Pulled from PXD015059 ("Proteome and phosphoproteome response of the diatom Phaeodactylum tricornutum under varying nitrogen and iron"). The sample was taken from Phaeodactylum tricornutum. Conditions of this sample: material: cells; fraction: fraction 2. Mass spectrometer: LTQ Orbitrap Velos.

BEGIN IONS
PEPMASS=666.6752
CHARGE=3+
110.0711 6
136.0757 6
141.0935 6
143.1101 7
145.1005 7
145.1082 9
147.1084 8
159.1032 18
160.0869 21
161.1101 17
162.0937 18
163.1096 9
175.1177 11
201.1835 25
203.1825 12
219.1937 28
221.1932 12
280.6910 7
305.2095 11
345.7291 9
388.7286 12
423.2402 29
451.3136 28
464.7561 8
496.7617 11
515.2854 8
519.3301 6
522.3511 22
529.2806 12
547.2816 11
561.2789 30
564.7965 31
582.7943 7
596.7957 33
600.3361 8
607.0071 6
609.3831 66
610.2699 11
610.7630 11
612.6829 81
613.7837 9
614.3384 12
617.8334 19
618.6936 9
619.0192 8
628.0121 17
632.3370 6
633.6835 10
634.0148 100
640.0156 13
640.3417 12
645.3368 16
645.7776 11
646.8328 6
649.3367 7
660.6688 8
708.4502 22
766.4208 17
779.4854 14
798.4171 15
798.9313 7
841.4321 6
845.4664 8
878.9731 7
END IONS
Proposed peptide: [iTRAQ8plex]-VRSES[Phospho]M[Oxidation]EAVSAK[iTRAQ8plex], 95%
Modifications: an iTRAQ 8-plex tag on the N-terminus, phosphorylation on S5, oxidation on M6 and an iTRAQ 8-plex tag on K12
Formula: C66[13C]14H141N22[15N]2O30PS
Share of listed intensity explained: 42%
Backbone bonds with an ion: 7 of 11
Observed mass: 1997.004 Da
Stretches of unproven order: V1-R2, S3-E4, S5-E7
Explained peaks: 451.3136 [y1 +K[iTRAQ8plex]]; 522.3511 [y2 +A]; 609.3831 [y3 +S]; 708.4502 [y4 +V]; 779.4854 [y5 +A]; 280.6910 [b2++ +[iTRAQ8plex]-VR]; 388.7286 [b4++ +SE]; 610.2699 [b7++ +S[Phospho]M[Oxidation]E]; 645.7776 [b8++ +A]; 845.4664 [b5-H3PO4]; 423.2402 [b5-H3PO4++]; 561.2789 [b7-H3PO4++]; 596.7957 [b8-H3PO4++]; 634.0148 [parent-H3PO4+++]; 645.3368 [parent-CH4SO+++]; 660.6688 [parent-H2O+++]; 305.2095 [cleaved tag]; 610.7630 [b7++ isotope]